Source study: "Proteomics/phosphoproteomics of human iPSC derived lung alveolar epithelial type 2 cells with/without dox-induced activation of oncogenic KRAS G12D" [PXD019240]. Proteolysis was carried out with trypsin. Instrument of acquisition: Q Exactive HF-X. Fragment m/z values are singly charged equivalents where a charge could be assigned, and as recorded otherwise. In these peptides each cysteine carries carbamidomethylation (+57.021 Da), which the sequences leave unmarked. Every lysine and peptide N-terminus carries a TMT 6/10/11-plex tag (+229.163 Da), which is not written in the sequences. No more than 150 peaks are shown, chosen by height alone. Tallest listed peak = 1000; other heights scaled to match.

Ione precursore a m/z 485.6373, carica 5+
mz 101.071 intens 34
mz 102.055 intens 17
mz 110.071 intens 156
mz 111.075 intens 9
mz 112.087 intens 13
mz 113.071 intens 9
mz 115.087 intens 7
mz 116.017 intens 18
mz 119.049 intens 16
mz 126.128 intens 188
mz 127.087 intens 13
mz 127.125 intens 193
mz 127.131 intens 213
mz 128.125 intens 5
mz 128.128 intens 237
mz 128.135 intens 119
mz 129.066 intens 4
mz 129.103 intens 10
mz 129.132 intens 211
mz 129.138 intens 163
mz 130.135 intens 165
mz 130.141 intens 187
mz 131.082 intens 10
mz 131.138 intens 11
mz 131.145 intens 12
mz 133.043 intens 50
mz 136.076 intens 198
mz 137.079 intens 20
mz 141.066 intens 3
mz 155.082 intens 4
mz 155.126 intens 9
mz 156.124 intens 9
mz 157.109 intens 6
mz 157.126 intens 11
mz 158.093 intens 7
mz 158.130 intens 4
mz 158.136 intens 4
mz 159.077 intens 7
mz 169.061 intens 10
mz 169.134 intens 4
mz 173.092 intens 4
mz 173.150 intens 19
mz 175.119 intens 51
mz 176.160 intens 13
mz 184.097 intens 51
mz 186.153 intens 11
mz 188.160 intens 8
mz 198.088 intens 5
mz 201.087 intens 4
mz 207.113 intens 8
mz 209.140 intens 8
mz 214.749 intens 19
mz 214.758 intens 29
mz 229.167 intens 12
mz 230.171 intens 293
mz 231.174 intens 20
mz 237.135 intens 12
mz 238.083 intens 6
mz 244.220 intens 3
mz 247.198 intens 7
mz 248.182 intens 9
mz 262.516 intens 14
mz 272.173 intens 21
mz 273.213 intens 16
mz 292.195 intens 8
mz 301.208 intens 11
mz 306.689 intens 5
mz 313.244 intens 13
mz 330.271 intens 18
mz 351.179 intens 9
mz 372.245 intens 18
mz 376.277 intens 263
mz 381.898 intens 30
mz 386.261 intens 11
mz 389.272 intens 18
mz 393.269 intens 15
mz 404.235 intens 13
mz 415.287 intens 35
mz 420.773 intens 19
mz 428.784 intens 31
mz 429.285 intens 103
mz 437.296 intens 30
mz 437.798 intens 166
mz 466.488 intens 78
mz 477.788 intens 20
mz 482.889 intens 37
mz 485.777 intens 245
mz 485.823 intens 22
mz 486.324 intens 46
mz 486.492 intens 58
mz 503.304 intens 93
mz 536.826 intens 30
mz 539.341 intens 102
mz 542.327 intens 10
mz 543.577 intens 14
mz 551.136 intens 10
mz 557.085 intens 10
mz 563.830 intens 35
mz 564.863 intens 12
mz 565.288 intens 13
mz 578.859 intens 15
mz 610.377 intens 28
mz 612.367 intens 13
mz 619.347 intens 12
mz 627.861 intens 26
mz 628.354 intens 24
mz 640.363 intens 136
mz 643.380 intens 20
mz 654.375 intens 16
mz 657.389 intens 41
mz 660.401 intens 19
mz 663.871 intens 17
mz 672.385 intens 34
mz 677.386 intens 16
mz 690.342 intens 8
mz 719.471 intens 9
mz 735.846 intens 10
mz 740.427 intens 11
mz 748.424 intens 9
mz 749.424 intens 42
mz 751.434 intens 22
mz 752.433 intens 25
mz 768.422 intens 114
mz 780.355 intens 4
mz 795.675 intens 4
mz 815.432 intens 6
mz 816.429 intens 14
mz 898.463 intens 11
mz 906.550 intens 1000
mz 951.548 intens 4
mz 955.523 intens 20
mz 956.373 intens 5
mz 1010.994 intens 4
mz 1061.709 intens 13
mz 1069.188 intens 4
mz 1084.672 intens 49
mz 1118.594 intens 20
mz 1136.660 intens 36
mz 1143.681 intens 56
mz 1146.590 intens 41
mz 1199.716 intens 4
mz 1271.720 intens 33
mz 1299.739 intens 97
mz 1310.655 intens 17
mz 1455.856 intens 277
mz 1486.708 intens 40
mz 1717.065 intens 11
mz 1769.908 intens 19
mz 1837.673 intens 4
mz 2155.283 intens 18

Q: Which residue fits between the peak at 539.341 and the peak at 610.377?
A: Difference 71.036, in line with alanine (A) (residue mass 71.037).

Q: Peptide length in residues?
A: 17 residues in total.

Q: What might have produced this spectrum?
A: SSVHQPGSHYCQGCAYK
Assignment confidence: 0.99
Other possibilities: none found

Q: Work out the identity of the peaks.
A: y1 376.277; y2 539.341; y3 610.377; y11²⁺ 780.355; b2 404.235; b3 503.304; b4 640.363; b5 768.422; b9 1146.590; b9-NH3²⁺ 565.288; a4 612.367; a5 740.427; a9 1118.594; imm. Q 101.071; imm. H 110.071; imm. C(cam) 133.043; imm. Y 136.076; cleaved tag 230.171; tag reporter 126.128; tag reporter 127.125; tag reporter 127.131; tag reporter 128.125; tag reporter 128.128; tag reporter 128.135; tag reporter 129.132; tag reporter 129.138; tag reporter 130.135; tag reporter 130.141; tag reporter 131.138; tag reporter 131.145; imm. H iso1 111.075; imm. Y iso1 137.079; cleaved tag iso1 231.174

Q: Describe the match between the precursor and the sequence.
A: Calc. m/z 485.6376, error -0.6 ppm.

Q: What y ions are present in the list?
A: y1, y2, y3 and y11.

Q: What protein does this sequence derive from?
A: Cysteine-rich PDZ-binding protein (CRIPT, Q9P021), residues 63 to 79.

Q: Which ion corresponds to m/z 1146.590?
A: Identity of m/z 1146.590: b9 - the first 9 residues (SSVHQPGSH), charge 1+.